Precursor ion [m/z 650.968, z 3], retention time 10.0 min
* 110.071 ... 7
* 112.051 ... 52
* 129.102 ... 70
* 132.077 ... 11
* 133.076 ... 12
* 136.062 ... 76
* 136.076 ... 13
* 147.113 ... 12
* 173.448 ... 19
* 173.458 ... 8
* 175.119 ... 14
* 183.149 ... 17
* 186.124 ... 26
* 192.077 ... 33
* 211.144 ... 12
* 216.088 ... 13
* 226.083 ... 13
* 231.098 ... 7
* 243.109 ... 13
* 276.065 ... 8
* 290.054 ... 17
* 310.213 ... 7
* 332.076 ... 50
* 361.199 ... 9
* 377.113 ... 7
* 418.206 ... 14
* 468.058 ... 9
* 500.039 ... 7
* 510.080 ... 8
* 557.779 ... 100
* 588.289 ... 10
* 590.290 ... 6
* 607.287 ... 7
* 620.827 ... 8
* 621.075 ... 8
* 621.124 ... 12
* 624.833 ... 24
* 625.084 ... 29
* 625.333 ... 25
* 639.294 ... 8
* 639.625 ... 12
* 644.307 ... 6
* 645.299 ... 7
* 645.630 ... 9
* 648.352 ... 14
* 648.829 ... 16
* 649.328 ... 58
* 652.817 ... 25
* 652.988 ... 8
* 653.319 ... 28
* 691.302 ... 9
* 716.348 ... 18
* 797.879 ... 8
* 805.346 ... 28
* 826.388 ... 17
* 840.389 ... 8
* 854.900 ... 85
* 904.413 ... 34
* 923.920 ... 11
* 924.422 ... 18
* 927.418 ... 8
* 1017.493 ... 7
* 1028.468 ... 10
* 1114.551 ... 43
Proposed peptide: NQGGYQQRPNQGGYNNR (confidence 90%)
Elemental formula: C79H119N31O28
Explained intensity: 16%
Backbone bonds with an ion: 6 of 16
Order not fixed by the main ion series: N1-Q2, R8-N16
Fragment assignments: 854.90: y15++; 716.35: y12++; 826.39: y14++; 175.12: y1; 226.08: b2-NH3; 136.08: immonium Y; 243.11: b2; 588.29: y10++; 645.63: precursor-NH3+++ M+1; 797.88: y13++; 645.30: precursor-NH3+++

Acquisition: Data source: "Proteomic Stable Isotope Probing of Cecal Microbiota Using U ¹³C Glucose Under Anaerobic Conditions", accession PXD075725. Recorded for this sample: organism: mouse cecal microbiota; treatment: 100% U-13C glucose labelling; medium: deoxygenated M9 medium with 0.3 g/L sodium thioglycolate; setting: anaerobic incubation. Digestion of the proteins employed trypsin. Instrument: Orbitrap Fusion Lumos (fragmentation by HCD).